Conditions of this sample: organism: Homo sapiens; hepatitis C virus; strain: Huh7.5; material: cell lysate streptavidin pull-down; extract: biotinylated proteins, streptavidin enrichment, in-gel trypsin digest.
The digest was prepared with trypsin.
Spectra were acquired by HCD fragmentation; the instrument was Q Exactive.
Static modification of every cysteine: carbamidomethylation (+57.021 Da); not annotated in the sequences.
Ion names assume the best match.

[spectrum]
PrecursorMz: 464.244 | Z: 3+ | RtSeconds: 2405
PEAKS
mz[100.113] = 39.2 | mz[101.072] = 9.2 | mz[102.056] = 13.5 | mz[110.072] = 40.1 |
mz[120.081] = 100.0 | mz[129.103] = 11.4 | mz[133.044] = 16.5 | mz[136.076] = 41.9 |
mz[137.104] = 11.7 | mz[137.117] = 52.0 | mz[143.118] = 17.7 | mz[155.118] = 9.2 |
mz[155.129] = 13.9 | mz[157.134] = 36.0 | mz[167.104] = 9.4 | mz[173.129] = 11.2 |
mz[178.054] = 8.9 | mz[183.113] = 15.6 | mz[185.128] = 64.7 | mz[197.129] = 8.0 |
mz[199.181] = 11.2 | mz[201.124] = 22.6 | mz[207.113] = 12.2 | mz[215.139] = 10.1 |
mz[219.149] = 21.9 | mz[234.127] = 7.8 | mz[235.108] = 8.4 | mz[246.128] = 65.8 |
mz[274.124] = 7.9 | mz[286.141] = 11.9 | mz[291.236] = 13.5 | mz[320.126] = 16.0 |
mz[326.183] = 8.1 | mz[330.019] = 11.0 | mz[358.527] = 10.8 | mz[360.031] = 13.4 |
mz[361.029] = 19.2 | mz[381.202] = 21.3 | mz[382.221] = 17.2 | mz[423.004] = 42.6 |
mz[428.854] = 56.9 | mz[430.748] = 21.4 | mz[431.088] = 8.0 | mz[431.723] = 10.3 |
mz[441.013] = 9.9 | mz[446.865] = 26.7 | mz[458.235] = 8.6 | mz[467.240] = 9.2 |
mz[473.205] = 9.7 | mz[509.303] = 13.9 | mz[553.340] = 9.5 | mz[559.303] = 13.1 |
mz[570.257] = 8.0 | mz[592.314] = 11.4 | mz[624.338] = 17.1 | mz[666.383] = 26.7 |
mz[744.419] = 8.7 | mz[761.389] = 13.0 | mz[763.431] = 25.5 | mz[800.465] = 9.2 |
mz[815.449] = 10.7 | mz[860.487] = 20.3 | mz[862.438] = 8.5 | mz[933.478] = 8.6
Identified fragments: 185.128 [y1 +R[Label:13C(6)15N(4)]]; 509.303 [y4 +NPL]; 624.338 [y5 +D]; 761.389 [y6 +H]; 381.202 [y6++]; 862.438 [y7 +T]; 431.723 [y7++]; 933.478 [y8 +A]; 467.240 [y8++]; 559.303 [y10++ +AL]; 274.124 [b2 +CL]; 458.235 [b4 +AL]; 133.044 [a1]; 246.128 [a2]; 110.072 [immonium H]
Proposed peptide: CLALATHDNPLR[Label:13C(6)15N(4)] (prob. 99%)
Chemical formula: C52[13C]6H97N15[15N]4O18S | Monoisotopic mass: 1389.7062 Da | Share of listed intensity explained: 26% | Protein match: Sarcoplasmic/endoplasmic reticulum calcium ATPase 2 (ATP2A2, P16615) | Location: 560-571 | Residues whose order the peaks leave open: C1-L2, A3-L4, N9-L11